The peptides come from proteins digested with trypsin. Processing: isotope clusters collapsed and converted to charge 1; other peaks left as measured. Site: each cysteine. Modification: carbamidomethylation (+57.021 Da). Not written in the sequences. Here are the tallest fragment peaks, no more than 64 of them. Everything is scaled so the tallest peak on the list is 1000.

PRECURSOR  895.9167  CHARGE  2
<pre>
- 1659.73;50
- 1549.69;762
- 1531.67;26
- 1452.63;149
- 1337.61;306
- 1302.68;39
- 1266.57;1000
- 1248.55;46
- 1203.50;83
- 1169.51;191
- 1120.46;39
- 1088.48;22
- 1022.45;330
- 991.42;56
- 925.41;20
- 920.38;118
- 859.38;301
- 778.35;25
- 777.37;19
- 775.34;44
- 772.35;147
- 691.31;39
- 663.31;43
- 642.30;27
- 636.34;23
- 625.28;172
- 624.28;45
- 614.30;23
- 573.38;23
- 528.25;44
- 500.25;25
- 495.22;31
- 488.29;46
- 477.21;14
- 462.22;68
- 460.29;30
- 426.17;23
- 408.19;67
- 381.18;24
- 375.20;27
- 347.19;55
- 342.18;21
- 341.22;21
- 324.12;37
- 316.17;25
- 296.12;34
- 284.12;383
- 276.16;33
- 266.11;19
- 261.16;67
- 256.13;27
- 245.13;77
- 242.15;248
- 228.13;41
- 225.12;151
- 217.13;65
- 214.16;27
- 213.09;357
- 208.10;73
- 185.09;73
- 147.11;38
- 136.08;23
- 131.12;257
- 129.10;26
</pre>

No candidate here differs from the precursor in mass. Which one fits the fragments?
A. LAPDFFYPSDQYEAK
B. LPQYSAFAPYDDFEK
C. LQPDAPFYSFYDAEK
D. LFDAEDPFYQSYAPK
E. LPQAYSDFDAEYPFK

C

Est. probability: 99%
Interpreted peaks: {"y1": 147.11, "y2": 276.16, "y3": 347.19, "y4": 462.22, "y5": 625.28, "y6": 772.35, "y7": 859.38, "y8": 1022.45, "y9": 1169.51, "y10": 1266.57, "y11": 1337.61, "y12": 1452.63, "y13": 1549.69, "y13^2+": 775.34, "b2": 242.15, "y1-H2O": 129.10, "y10-H2O": 1248.55, "y13-H2O": 1531.67, "y14-H2O": 1659.73, "b2-NH3": 225.12, "a2": 214.16, "internal PD-CO": 185.09, "internal PD": 213.09, "internal PF-CO": 217.13, "internal PF": 245.13, "internal PDA": 284.12, "internal APF": 316.17, "internal PDAP": 381.18, "internal PFY": 408.19, "internal FYD": 426.17, "internal PFYS": 495.22, "internal PDAPF": 528.25, "immonium Y": 136.08}